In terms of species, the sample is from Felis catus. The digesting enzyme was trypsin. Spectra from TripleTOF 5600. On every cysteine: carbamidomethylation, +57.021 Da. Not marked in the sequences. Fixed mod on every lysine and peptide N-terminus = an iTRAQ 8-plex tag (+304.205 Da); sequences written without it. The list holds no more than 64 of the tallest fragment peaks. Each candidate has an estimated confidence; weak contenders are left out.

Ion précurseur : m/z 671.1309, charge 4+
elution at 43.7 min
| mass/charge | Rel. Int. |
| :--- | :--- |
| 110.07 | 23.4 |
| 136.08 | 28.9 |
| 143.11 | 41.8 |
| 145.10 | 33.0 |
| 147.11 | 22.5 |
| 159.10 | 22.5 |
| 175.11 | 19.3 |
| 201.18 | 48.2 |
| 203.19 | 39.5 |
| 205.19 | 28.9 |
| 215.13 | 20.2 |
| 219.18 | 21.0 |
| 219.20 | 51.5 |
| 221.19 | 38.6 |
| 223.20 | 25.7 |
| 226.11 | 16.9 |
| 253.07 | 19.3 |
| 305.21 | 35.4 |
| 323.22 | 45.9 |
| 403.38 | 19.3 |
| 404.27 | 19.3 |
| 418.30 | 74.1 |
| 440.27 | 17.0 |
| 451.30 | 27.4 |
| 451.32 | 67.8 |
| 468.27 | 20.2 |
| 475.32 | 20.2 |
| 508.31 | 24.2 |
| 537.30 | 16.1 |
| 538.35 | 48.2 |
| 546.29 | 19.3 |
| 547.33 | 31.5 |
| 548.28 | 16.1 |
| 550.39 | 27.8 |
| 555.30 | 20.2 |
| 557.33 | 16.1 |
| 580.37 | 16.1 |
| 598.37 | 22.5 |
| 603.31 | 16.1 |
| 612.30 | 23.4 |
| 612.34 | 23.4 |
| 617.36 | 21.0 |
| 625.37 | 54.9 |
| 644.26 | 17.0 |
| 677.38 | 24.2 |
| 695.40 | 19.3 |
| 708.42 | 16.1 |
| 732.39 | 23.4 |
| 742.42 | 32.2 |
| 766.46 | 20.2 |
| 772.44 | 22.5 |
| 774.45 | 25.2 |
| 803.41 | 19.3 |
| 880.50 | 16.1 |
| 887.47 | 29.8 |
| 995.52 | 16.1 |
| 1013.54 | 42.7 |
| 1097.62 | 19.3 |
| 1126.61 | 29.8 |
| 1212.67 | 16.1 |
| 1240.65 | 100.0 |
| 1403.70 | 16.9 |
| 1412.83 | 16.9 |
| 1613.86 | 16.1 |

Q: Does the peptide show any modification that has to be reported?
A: No, none to report.

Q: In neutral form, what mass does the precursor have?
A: First m/z − 1.00728, then × 4: 2680.494 Da.

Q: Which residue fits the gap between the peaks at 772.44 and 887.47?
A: A gap of 115.03 fits aspartate (D), residue mass 115.03.

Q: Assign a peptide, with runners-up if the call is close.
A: LEHTNNLNIAGLSLDFSSK (probable)

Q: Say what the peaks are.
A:
b1	418.30
y1	451.32
y2	538.35
b7-NH3^2	555.30
y3	625.37
b9^2	677.38
b11-H2O^2	732.39
y4	772.44
y5	887.47
b6-H2O	995.52
b6	1013.54
b7	1126.61
a8	1212.67
b8	1240.65

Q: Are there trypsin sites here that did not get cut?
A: Missed sites: 0.

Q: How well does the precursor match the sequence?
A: The calculated m/z comes out at 671.1234, for an error of +11.2 ppm.

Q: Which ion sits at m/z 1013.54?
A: The peak at m/z 1013.54 is the ion b6, which here means the first 6 residues (LEHTNN), charge 1+.